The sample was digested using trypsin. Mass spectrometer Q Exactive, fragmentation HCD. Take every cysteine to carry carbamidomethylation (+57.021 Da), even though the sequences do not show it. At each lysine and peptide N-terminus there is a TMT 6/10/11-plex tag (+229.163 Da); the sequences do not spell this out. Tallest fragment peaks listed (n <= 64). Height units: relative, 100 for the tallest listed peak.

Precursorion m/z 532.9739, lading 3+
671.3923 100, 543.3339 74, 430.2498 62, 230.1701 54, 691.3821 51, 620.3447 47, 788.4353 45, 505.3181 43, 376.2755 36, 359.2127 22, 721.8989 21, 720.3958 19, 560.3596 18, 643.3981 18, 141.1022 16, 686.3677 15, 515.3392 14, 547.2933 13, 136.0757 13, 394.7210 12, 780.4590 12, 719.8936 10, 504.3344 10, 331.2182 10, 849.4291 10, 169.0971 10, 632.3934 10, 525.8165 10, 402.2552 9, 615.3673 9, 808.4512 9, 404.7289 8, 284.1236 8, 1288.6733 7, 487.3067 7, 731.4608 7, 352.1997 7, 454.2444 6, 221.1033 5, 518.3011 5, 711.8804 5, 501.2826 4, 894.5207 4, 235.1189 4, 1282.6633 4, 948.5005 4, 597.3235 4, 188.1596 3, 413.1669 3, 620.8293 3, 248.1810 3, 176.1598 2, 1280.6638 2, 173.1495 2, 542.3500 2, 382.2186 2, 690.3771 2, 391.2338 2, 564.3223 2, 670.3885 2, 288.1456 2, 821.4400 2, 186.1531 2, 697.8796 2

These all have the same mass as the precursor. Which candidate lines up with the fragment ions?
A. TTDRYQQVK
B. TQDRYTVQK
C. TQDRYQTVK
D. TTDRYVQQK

Choice D (TTDRYVQQK).

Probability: 99%
Fragment annotation:
imm(Y) 136.0757
cleaved tag 230.1701
b1 331.2182
b4^2+ 352.1997
y1 376.2755
y2-17 487.3067
y2 504.3344
y6^2+ 525.8165
b3 547.2933
y3-17 615.3673
y3 632.3934
b4-17 686.3677
y4 731.4608
b5-17 849.4291
y5 894.5207
b6-17 948.5005
Looks chimeric with: EAIQHPADEK, charge 3, m/z 532.63; its peaks: b2 430.2498, y2 505.3181, b3 543.3339, y3 620.3447, b4 671.3923, y4 691.3821, y5 788.4353, b5 808.4512